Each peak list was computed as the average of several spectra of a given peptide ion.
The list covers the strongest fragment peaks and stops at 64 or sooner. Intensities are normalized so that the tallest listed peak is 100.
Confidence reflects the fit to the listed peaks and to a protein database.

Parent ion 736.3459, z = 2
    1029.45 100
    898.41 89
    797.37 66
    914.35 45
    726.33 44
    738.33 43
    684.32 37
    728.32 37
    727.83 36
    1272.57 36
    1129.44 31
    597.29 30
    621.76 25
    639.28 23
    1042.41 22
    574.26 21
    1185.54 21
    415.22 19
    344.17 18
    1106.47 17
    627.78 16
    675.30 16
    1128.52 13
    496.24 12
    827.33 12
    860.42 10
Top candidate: AQSGVMTAETGTYR
Certainty: 99%
PTMs: none | Formula: C60H98N18O23S | Monoisotopic mass: 1470.6773 Da | Bond coverage: 9 of 13
Assigned peaks: 496.24 = y4+; 597.29 = y5+ +T; 726.33 = y6+ +E; 797.37 = y7+ +A; 898.41 = y8+ +T; 1029.45 = y9+ +M; 1128.52 = y10+ +V; 1185.54 = y11+ +G; 1272.57 = y12+ +S; 574.26 = b6+; 675.30 = b7+ +T; 627.78 = y12-H2O++; 727.83 = precursor-NH3++; 728.32 = precursor-NH3++ M+1

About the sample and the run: The origin of the sample is Zea mays. MS/MS fragmentation: CID.